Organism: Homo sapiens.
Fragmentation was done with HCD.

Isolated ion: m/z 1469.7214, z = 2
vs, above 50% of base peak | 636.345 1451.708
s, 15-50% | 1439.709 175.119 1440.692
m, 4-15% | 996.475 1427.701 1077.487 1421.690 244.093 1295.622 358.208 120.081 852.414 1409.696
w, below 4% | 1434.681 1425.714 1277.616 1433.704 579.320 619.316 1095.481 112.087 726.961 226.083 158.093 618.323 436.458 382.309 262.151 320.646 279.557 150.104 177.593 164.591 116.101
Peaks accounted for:
636.345: y6
175.119: y1
996.475: y10
244.093: GAD internal
1295.622: b13-H2O
358.208: y3-NH3
120.081: imm. F
852.414: y8
579.320: y5
619.316: y6-NH3
112.087: imm. R-NH3
158.093: y1-NH3
262.151: y2
Candidates, best first:
  TLQEQTAAARGADRSSSVLGSSEGGFLSR [tentative, 60%]